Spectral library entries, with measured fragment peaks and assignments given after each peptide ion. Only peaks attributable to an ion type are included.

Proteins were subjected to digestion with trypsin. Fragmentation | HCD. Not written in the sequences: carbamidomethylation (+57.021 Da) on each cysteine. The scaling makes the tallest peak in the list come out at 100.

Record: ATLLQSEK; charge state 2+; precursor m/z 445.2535
74.061 7 imm. T
84.081 4 imm. K-NH3
86.097 100 imm. L/I
101.072 5 imm. Q
129.103 7 y1-H2O
130.087 4 y1-NH3
145.097 22 a2
147.113 8 y1
155.082 4 b2-H2O
173.092 14 b2
187.144 9 int TL-CO
199.181 15 int LL-CO
215.139 10 int TL
227.175 4 int LL
242.150 3 int LQ
268.165 7 b3-H2O
363.187 11 y3
473.237 4 y4-H2O
474.221 6 y4-NH3
491.246 9 y4
604.330 18 y5
717.413 15 y6
Match probability: 0.99